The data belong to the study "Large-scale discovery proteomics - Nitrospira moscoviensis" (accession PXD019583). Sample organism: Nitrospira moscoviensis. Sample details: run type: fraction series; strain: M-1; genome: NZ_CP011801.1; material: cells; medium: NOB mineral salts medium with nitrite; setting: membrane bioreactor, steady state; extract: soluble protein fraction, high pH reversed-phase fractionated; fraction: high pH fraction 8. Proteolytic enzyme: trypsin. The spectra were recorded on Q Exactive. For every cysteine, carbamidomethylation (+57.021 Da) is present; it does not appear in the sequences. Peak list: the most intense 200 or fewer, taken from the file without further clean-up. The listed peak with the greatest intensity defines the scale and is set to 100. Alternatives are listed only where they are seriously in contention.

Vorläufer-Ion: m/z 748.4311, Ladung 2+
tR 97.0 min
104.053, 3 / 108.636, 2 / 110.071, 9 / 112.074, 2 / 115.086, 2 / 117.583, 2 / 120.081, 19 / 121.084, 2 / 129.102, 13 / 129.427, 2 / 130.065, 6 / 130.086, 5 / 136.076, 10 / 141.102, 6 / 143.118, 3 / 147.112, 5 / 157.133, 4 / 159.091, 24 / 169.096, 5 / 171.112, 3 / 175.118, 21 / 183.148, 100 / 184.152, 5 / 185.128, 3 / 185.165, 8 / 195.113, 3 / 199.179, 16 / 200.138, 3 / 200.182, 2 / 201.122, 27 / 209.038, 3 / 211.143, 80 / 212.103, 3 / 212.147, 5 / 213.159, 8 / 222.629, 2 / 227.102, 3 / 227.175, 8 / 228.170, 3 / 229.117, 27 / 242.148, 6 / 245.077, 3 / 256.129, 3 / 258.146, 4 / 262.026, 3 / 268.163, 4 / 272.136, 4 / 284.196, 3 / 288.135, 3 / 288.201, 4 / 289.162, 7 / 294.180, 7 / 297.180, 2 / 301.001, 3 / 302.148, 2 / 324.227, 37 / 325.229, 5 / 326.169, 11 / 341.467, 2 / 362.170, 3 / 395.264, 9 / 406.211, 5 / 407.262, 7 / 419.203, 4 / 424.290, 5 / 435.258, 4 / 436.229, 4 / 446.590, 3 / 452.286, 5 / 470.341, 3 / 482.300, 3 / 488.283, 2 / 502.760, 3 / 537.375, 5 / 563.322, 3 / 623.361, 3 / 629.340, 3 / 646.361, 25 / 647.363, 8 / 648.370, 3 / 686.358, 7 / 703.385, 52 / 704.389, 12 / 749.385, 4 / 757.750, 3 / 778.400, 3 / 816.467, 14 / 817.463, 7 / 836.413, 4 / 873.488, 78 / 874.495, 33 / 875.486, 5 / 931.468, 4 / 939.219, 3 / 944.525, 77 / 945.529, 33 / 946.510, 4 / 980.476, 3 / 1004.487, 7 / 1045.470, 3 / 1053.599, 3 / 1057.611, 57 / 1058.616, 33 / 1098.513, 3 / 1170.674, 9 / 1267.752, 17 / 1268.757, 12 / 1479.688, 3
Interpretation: VEPILAGLGPLFNR
Conf.: confident
Other possibilities: none in contention
Modifications: none | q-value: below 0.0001 | Source protein: Nitrogen regulatory protein P-II (glnB, A0A0K2GFB2) | Position in protein: 75-88 | Observed mass: 1494.848 Da | Residues whose order the peaks leave open: V1-E2, P10-L11
Fragment assignments:
120.081: Imm-F
121.084: Imm-F M+1
143.118: int GL-CO
157.133: int LA-CO
171.112: int GL
175.118: y1
183.148: int PI-CO
184.152: int PI-CO M+1
185.128: int LA
199.179: int IL-CO
200.182: int IL-CO M+1
201.122: a2
211.143: int PI
212.147: int PI M+1
227.102: int EP
227.175: int IL
229.117: b2
242.148: int LAG
268.163: int LGP
272.136: y2-NH3
289.162: y2
324.227: int PIL
325.229: int PIL M+1
326.169: b3
395.264: int PILA
419.203: y3-NH3
436.229: y3
452.286: int PILAG
629.340: y5-NH3
646.361: y5
647.363: y5 M+1
648.370: y5 M+2
686.358: y6-NH3
703.385: y6
704.389: y6 M+1
816.467: y7
817.463: y7 M+1
873.488: y8
874.495: y8 M+1
944.525: y9
945.529: y9 M+1
1057.611: y10
1058.616: y10 M+1
1267.752: y12
1268.757: y12 M+1